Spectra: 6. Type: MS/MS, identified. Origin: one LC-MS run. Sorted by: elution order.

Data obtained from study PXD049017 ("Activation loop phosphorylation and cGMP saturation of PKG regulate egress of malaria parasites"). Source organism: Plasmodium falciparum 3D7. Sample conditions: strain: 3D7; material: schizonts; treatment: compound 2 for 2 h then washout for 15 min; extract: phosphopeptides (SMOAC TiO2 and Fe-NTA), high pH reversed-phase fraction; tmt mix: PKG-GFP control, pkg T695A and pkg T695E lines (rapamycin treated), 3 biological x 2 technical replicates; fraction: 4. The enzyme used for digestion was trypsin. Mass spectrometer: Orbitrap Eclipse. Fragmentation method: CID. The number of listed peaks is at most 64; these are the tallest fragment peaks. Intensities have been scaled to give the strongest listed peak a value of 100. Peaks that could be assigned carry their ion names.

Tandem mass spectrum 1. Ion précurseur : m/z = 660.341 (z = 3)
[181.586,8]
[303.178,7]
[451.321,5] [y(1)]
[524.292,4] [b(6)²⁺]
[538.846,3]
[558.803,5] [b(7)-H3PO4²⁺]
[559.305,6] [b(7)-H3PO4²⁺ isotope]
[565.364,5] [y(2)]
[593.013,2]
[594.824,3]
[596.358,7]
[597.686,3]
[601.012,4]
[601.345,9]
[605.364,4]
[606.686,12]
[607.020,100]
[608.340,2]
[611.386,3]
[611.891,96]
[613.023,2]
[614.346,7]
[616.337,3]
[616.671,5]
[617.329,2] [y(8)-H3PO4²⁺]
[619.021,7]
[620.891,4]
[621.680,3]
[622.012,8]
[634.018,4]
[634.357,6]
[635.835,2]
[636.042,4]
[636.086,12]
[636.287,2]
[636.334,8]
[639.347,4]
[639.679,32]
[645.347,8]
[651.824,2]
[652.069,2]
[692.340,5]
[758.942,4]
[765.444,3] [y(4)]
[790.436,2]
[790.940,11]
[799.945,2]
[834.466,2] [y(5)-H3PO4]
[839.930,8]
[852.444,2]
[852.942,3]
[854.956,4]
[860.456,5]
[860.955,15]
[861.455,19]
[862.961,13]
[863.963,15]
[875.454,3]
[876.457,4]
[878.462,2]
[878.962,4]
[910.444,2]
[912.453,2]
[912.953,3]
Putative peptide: [TMTpro]-TIERNES[Phospho]AENK[TMTpro]
Est. probability: 90%

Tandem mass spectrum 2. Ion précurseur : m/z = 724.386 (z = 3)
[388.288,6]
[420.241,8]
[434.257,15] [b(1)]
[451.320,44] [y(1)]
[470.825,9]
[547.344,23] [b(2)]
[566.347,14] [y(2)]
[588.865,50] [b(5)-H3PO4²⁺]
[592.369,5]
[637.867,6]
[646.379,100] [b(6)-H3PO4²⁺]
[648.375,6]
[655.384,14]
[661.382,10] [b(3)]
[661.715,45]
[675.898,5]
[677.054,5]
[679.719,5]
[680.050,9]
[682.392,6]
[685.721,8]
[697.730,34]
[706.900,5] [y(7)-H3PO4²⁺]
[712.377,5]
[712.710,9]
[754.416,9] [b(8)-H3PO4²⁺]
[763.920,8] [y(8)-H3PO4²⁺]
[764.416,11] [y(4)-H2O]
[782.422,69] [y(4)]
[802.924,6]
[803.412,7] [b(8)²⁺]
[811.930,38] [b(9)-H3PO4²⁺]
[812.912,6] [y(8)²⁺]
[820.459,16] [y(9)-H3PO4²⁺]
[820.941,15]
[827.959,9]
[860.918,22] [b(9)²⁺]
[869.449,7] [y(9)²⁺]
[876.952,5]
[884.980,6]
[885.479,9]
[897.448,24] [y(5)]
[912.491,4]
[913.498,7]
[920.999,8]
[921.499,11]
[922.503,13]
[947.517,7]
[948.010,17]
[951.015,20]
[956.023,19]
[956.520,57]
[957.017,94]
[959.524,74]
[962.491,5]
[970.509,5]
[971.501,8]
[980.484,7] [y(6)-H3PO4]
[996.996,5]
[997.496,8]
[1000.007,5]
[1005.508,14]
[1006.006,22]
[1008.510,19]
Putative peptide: [TMTpro]-EINK[TMTpro]T[Phospho]DSEDK[TMTpro]
Est. probability: 99%

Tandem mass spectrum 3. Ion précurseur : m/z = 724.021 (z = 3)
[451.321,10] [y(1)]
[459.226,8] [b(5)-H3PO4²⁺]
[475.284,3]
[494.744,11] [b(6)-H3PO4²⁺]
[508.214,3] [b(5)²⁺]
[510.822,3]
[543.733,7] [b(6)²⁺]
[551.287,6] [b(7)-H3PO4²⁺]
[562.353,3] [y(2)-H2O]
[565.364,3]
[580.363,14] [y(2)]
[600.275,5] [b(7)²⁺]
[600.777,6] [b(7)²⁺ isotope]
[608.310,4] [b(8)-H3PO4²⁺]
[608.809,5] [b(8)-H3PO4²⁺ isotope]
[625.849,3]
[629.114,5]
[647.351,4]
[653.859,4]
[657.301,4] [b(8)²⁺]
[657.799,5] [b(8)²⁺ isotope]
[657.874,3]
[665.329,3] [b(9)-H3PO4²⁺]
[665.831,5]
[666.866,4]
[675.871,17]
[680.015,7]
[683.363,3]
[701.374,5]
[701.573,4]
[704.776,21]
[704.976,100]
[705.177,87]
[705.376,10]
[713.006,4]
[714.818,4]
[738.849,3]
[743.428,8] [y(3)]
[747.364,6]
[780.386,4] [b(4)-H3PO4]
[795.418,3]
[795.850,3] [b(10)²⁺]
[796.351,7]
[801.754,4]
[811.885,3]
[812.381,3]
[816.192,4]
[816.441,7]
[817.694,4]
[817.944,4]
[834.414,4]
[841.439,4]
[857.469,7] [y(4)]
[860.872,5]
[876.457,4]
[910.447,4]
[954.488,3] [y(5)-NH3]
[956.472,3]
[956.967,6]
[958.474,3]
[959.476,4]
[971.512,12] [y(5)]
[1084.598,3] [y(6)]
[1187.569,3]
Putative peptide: [TMTpro]-NS[Phospho]YEHAINNYEK[TMTpro]
Est. probability: 99%

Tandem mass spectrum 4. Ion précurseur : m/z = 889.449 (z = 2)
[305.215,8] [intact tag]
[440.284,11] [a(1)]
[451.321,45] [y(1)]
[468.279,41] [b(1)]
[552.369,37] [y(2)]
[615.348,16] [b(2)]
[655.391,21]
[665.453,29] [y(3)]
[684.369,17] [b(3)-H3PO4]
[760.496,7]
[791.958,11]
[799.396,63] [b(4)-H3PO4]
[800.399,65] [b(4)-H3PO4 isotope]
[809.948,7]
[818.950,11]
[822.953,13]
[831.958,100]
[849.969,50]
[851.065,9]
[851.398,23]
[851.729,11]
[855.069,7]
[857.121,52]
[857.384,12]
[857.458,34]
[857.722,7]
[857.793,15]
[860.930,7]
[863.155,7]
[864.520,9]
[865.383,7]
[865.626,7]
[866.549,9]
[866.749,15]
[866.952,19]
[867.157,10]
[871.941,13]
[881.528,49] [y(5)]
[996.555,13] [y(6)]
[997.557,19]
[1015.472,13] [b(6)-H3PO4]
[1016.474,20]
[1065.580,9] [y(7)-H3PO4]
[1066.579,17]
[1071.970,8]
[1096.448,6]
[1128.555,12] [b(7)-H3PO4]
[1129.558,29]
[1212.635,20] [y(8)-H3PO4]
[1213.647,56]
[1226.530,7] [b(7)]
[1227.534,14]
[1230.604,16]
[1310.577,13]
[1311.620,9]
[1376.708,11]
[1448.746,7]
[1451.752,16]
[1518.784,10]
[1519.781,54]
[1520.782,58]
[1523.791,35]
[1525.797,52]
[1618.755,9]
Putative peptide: [TMTpro]-YFS[Phospho]DSEITK[TMTpro]
Est. probability: 99%

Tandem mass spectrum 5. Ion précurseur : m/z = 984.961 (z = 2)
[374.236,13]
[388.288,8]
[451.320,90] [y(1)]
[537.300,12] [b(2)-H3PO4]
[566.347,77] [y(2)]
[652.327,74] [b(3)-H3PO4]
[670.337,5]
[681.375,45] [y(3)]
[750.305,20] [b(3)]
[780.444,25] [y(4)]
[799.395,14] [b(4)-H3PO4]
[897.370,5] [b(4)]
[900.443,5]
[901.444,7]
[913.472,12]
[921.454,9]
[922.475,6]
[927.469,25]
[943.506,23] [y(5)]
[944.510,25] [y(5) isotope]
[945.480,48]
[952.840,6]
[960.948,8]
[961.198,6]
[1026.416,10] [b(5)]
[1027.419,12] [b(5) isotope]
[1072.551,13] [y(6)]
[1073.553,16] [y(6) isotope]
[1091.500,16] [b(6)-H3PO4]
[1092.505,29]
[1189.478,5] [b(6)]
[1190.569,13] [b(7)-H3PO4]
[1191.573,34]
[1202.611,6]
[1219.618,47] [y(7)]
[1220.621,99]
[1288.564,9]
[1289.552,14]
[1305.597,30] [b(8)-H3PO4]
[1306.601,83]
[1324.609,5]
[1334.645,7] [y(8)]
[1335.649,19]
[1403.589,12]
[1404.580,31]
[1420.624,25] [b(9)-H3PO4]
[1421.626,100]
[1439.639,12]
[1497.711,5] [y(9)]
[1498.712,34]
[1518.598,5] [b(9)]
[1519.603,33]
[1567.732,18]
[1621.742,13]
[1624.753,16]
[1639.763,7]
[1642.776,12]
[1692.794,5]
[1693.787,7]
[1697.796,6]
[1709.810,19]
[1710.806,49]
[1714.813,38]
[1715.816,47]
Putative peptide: [TMTpro]-S[Phospho]YDFEYVDDK[TMTpro]
Est. probability: 99%

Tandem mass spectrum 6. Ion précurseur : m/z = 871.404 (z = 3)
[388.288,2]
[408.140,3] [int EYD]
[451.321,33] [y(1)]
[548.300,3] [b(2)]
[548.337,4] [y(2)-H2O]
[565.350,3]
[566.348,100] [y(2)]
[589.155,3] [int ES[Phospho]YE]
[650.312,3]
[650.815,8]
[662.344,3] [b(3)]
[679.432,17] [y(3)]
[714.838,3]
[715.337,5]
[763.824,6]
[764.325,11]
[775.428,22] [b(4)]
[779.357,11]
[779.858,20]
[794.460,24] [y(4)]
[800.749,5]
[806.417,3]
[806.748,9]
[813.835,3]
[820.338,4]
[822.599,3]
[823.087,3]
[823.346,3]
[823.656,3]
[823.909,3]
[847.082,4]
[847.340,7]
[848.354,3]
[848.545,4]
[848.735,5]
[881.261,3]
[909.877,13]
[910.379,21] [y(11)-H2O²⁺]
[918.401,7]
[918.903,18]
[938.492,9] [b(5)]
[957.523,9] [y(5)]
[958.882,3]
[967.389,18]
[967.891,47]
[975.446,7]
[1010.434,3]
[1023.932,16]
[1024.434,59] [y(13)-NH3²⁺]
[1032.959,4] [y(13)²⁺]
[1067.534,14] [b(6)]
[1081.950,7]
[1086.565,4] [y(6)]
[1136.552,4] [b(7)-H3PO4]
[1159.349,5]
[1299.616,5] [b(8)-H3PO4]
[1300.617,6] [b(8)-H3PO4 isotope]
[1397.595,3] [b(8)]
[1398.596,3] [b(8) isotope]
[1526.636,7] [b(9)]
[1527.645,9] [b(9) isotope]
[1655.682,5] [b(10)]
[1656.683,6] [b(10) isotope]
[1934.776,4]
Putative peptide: [TMTpro]-NENIYES[Phospho]YEEYDIDK[TMTpro]
Est. probability: 99%